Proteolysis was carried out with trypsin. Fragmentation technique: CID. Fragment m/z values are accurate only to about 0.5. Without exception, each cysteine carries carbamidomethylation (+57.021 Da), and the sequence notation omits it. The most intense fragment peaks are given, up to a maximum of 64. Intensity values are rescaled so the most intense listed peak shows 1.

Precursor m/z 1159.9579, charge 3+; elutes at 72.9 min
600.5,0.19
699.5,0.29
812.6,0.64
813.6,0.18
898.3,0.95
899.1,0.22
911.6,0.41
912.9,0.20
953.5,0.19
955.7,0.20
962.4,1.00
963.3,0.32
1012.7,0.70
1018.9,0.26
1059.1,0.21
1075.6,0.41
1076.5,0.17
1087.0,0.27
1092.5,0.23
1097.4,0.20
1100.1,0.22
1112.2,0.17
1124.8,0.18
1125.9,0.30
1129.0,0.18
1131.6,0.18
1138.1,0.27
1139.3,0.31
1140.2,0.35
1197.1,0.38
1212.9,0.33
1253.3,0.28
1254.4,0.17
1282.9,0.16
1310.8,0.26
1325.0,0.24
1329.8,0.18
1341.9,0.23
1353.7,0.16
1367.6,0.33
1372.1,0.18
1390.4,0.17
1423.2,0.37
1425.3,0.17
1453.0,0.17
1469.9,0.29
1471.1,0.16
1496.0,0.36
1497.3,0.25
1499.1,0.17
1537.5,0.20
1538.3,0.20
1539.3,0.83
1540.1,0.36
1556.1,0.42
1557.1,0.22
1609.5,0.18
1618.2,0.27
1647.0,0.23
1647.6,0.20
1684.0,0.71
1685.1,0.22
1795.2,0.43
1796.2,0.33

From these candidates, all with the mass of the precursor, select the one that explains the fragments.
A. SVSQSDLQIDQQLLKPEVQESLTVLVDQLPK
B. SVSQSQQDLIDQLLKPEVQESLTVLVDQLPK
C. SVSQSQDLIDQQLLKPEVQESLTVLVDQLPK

B

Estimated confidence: 0.99
Marked peaks: 962.4: y17++; 898.3: y16++; 1539.3: y27++; 1684.0: b15+; 1012.7: y9+; 812.6: y7+; 1795.2: y16+; 911.6: y8+; 1075.6: y19++; 1197.1: y21++; 1796.2: y16+ iso1; 1212.9: y11+; 1367.6: y24++; 1139.3: y20++; 1125.9: y10+; 699.5: y6+; 1469.9: y13+; 1253.3: y22++; 1618.2: b29++; 1018.9: y18++; 1497.3: b27++; 1341.9: y12+; 1685.1: b15+ iso1; 955.7: b17++ or b9-H2O+; 600.5: y5+; 1329.8: b12+; 813.6: y7+ iso1; 1124.8: b20-H2O++; 1390.4: b25++; 1471.1: y13+ iso1